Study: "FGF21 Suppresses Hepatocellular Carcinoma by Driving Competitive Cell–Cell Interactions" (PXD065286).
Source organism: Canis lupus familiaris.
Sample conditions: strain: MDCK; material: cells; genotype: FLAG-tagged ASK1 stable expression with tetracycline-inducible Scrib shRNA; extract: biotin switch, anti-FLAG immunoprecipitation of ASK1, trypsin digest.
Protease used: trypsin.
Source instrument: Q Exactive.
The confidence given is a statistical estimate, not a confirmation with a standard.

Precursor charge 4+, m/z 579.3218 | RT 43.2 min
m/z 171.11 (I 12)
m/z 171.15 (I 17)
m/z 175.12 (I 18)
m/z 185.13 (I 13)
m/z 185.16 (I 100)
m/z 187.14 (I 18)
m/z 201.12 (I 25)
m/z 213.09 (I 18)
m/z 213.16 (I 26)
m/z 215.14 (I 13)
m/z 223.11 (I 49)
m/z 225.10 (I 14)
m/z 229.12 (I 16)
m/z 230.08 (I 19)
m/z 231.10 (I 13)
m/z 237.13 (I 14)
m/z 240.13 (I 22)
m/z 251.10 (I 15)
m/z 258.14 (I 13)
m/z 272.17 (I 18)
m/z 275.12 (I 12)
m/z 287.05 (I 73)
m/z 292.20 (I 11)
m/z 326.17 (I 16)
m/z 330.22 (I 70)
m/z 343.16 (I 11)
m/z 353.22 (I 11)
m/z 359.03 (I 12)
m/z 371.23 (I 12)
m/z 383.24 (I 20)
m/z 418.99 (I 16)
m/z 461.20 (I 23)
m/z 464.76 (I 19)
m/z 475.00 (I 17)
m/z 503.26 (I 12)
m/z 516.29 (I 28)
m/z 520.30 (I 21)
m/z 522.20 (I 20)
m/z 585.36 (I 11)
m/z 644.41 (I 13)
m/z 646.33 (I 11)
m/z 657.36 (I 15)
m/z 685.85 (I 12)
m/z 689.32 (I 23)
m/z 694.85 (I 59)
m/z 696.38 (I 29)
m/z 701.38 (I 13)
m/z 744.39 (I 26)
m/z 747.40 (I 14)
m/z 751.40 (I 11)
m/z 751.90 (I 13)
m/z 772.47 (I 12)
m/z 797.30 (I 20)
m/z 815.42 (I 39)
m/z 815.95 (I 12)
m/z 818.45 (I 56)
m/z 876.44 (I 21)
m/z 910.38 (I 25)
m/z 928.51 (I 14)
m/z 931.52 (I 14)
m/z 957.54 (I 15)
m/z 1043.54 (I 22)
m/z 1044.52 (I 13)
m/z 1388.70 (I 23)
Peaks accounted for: 383.24 is y3 +HVK, 520.30 is y4 +H, 657.36 is y5 +H, 744.39 is y6 +S, 815.42 is y7 +A, 928.51 is y8 +L, 464.76 is y8^2+, 1043.54 is y9 +D, 646.33 is y11^2+ +TF, 1388.70 is y12 +P, 694.85 is y12^2+, 751.40 is y13^2+ +L, 213.16 is b2 +LV, 685.85 is y12-H2O^2+, 185.16 is a2, 353.22 is int(LEK-H2O), 371.23 is int(LEK), 461.20 is int(PTFD)
Possible identities:
- LVETLEKLPTFDLASHHHVK (0.99)
Formula: C106H168N28O30 | Monoisotopic mass: 2313.2481 Da | Precursor mass error: +4.3 ppm | Bond coverage: 11 of 19 | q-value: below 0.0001 | From protein: mitogen-activated protein kinase kinase kinase (MAP3K5, A0A8C0M897) | Organism: Canis lupus